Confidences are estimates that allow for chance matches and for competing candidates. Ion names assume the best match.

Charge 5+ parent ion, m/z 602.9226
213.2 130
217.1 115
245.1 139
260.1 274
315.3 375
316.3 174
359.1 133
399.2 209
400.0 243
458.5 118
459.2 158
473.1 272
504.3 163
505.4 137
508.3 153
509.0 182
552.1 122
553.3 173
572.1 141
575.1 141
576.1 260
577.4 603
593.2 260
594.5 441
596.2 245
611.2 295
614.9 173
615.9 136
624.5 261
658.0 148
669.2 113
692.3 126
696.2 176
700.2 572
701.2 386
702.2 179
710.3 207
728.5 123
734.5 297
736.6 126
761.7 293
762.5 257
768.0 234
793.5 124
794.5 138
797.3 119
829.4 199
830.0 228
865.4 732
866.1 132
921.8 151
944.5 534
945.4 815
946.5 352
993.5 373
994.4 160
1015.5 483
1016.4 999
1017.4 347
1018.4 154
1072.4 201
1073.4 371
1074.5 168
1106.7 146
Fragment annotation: 315.3 = y3, 577.4 = y16³⁺, 593.2 = b5-H2O, 594.5 = b16³⁺, 611.2 = b5, 624.5 = y6, 658.0 = y18³⁺, 692.3 = b6-H2O, 696.2 = y19³⁺, 710.3 = b6, 734.5 = y7-H2O or y20³⁺, 736.6 = y13²⁺, 768.0 = y21³⁺, 794.5 = y14²⁺ or b7-NH3, 865.4 = y16²⁺ or y8, 921.8 = y17²⁺, 1073.4 = b19²⁺
Matches:
* QHDETVTNDEIAADLKEHVIKPVIPAK	confident
PTMs: none
Explained intensity: 30%
Bonds covered: 11 of 26
Taxon: Arabidopsis thaliana
Residues the ladder does not order: Q1-T5, T7-N8, A12-D14, L15-K16, E17-V19, I20-K21, P22-I24, P25-K27

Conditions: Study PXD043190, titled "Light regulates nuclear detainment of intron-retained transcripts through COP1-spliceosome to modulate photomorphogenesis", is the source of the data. The analysed material came from Arabidopsis thaliana. Sample conditions: genotype: DCS5 overexpression (YFP tag); treatment: immunoprecipitation bait DCS5 (YFP tag). Proteins were proteolysed with trypsin. Setup: Orbitrap Fusion, HCD. Expect fragment mass errors of up to 0.5 m/z.